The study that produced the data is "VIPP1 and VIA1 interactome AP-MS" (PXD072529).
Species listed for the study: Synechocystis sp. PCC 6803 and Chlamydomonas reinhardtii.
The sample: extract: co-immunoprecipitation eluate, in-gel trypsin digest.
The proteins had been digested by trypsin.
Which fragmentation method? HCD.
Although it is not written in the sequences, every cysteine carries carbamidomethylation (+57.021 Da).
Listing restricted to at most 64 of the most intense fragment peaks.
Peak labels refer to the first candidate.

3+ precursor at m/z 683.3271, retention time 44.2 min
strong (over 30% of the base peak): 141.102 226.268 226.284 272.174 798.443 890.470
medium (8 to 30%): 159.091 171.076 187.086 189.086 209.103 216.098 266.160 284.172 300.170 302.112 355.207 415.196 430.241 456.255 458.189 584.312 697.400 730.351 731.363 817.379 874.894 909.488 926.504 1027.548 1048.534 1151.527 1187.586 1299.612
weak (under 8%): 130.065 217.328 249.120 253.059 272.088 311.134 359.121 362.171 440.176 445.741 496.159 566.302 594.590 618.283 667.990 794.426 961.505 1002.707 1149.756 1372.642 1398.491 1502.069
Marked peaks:
imm(W): 159.09
y2-H2O: 266.16
a2: 272.17
y2: 284.17
b2: 300.17
y3: 355.21
b3: 415.20
y4: 456.26
y5-H2O: 566.30
y5: 584.31
y6: 697.40
y13^2: 730.35
y7: 798.44
y15^2: 817.38
y16^2: 874.89
y8-NH3: 909.49
y8: 926.50
y9: 1027.55
y10: 1187.59
y12: 1372.64
Ranked matches:
#1 IWDSSSGQCTQTLQTAHK - 0.90
Mods: only the fixed ones; Precursor error: +8.1 ppm; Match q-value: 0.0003; From protein: Uncharacterized protein (CHLRE_12g510150v5, A0A2K3D2L8)